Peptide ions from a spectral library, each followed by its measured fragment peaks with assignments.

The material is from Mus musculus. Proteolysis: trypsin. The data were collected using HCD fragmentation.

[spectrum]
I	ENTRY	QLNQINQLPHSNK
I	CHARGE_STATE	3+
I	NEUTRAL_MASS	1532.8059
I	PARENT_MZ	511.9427
MZ | Intensity | assignment
110.0715 | 40.4 | immonium H
120.0809 | 16.6 | 
129.1024 | 48.0 | y1-H2O
130.0863 | 16.0 | y1-NH3
132.0768 | 15.4 | 
136.0756 | 68.6 | 
144.0652 | 6.0 | 
147.1127 | 31.7 | y1
155.0813 | 11.8 | 
158.0924 | 6.8 | 
169.1335 | 6.6 | 
171.1491 | 55.3 | 
173.0921 | 25.4 | 
175.1187 | 45.7 | 
187.1442 | 40.6 | 
197.1286 | 48.9 | 
199.1442 | 15.5 | 
201.0869 | 7.2 | 
207.3460 | 80.4 | 
207.3563 | 16.3 | 
214.1548 | 26.1 | a2
225.1231 | 15.7 | b2-NH3
226.0823 | 16.6 | 
235.1183 | 20.2 | 
242.1497 | 10.2 | b2
243.1086 | 35.0 | 
249.0981 | 11.4 | 
291.6526 | 16.5 | y5 2+
303.2901 | 25.4 | 
303.3115 | 8.1 | 
339.1656 | 19.8 | b3-NH3
348.1880 | 20.5 | y3
356.1924 | 33.9 | b3
365.1600 | 15.5 | 
375.2344 | 11.1 | 
411.2164 | 7.1 | 
419.8835 | 6.4 | 
466.2403 | 19.8 | b4-H2O
469.2454 | 7.0 | y8 2+
479.7329 | 17.4 | 
484.2518 | 11.7 | b4
485.2475 | 7.1 | y4
488.3178 | 6.8 | 
494.1836 | 6.1 | 
503.2576 | 7.1 | 
530.3284 | 14.6 | 
564.2893 | 12.6 | y5-H2O
579.3245 | 6.7 | b5-H2O
582.2999 | 100.0 | y5
616.3784 | 14.4 | 
619.3059 | 26.1 | 
659.3716 | 13.2 | 
695.3810 | 16.4 | y6
709.3082 | 6.7 | 
717.8171 | 30.2 | 
745.4083 | 17.9 | 
753.4333 | 6.3 | 
806.4014 | 6.7 | 
807.2754 | 22.4 | 
807.3895 | 24.4 | 
821.4189 | 13.2 | b7-H2O
822.4366 | 26.0 | 
825.2892 | 11.9 | 
937.4839 | 14.5 | y8
Conf.: very strong

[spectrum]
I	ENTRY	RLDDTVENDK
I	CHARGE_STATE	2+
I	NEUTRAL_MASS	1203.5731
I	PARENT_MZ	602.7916
MZ | Intensity | assignment
84.0449 | 7.3 | immonium E-H2O
84.0813 | 60.0 | immonium K-NH3
101.0712 | 8.9 | 
102.0553 | 21.9 | immonium E
110.0716 | 95.1 | 
129.1023 | 97.7 | y1-H2O
130.0863 | 67.2 | y1-NH3
147.1127 | 100.0 | y1
155.0925 | 24.8 | 
157.0970 | 15.1 | 
173.1282 | 37.0 | 
175.1076 | 45.2 | 
175.1192 | 7.3 | 
185.0920 | 46.1 | 
201.1230 | 15.1 | 
203.1023 | 39.2 | 
207.2676 | 98.9 | 
207.2796 | 11.2 | 
226.0822 | 7.3 | 
226.1182 | 16.5 | 
240.0975 | 17.7 | 
244.1287 | 13.4 | y2-H2O
244.1655 | 38.8 | 
248.1142 | 7.0 | 
249.0982 | 35.1 | 
262.1397 | 52.1 | y2
266.1245 | 46.9 | 
303.2926 | 39.3 | 
314.1343 | 18.3 | 
345.2131 | 36.1 | 
359.1554 | 19.8 | y3-NH3
376.1820 | 53.1 | y3
385.2191 | 21.7 | b3
500.2450 | 58.6 | b4
505.2259 | 9.4 | y4
536.2480 | 17.1 | 
538.2850 | 25.8 | 
545.3263 | 16.5 | 
552.7648 | 7.8 | 
570.2856 | 66.3 | 
573.2623 | 6.8 | 
574.3573 | 16.8 | 
593.7894 | 21.9 | parent-H2O 2+
594.2800 | 77.7 | parent-NH3 2+
616.3677 | 27.4 | 
672.3698 | 22.9 | a6
700.3623 | 66.3 | b6
705.3394 | 16.8 | y6
718.3569 | 15.5 | 
745.4078 | 29.5 | 
801.4105 | 16.1 | a7
810.4479 | 16.3 | 
829.4050 | 94.0 | b7
873.4682 | 33.8 | 
874.4517 | 33.6 | 
938.4443 | 17.5 | 
943.4435 | 27.9 | b8
984.4965 | 7.0 | 
985.4913 | 7.5 | 
986.4814 | 6.8 | 
1002.5098 | 40.0 | 
1041.4535 | 8.3 | b9-NH3
1058.4727 | 58.0 | b9
1076.4805 | 15.1 | 
Conf.: very strong

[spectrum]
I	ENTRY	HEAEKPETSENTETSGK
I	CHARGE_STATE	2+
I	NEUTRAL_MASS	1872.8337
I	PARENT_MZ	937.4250
MZ | Intensity | assignment
129.1022 | 14.5 | y1-H2O
204.1339 | 3.8 | y2
207.1892 | 22.3 | 
207.2016 | 51.9 | 
220.8301 | 2.3 | 
235.3887 | 2.4 | 
239.1137 | 10.6 | a2
240.1339 | 3.4 | 
240.9909 | 2.5 | 
249.0985 | 10.2 | b2-H2O
267.1085 | 64.5 | b2
276.3080 | 2.5 | 
291.1658 | 15.1 | y3
303.2849 | 8.2 | 
303.3060 | 23.8 | 
320.1353 | 5.4 | b3-H2O
330.1273 | 2.9 | int. EAE
338.1469 | 19.9 | b3
392.2128 | 17.3 | y4
467.1892 | 35.6 | b4
571.2896 | 2.7 | 
595.2849 | 45.4 | b5
648.8224 | 2.5 | 
736.3458 | 5.6 | y7
804.3713 | 3.7 | y15 2+
804.8773 | 8.6 | 
835.8696 | 2.5 | 
858.1144 | 2.9 | 
865.3891 | 3.2 | y8
868.8930 | 9.4 | y16 2+
873.8819 | 3.1 | 
919.4100 | 5.9 | 
928.4153 | 19.3 | parent-H2O 2+
928.9189 | 32.9 | parent-H2O 2+ M+1
952.4166 | 5.0 | y9
1017.4681 | 2.9 | 
1053.4680 | 3.4 | y10
1054.4674 | 4.3 | y10 M+1
1261.5526 | 11.5 | y12-H2O
1279.5649 | 100.0 | y12
1297.5554 | 2.6 | 
1407.6562 | 13.9 | y13
1450.0759 | 2.8 | 
1482.6294 | 9.2 | b13
1536.7068 | 9.7 | y14
1607.7334 | 22.7 | y15
Conf.: very strong